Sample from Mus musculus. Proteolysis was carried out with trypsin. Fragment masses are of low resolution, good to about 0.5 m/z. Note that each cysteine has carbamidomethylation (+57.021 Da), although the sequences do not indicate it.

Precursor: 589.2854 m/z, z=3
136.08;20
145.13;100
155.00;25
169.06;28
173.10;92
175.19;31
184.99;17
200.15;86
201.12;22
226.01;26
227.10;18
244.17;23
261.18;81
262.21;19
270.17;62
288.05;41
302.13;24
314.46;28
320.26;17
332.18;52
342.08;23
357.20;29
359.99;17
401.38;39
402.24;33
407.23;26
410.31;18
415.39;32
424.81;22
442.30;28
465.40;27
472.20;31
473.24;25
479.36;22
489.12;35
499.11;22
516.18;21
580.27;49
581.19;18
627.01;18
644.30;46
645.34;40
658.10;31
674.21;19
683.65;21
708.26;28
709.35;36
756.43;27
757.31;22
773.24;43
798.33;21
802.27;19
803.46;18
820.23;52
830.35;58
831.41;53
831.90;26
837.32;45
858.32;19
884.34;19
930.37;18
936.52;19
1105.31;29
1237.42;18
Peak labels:
261.18: y2 +KN
332.18: y3 +A
479.36: y4 +M[+15.9949]
580.27: y5 +T
709.35: y6 +E
837.32: y7 +Q
936.52: y8 +V
1237.42: y10 +DW
683.65: y11++ +K
173.10: b2 +AT
288.05: b3 +D
830.35: b7
465.40: b8++ +V
244.17: y2-NH3
410.31: y7-H2O++
145.13: a2
644.30: b6 or b11++
581.19: y5 M+1
Best hit: ATDLKDWVQETM[+15.9949]AKN [secure, 99%]
PTMs: oxidation on M12
Elemental formula: C75H120N20O27S
Matched intensity: 37%
Backbone bonds with an ion: 11 of 14
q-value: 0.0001
From protein: Haptoglobin (Hp, Q61646)
Taxon: Mus musculus
Neutral mass: 1764.834 Da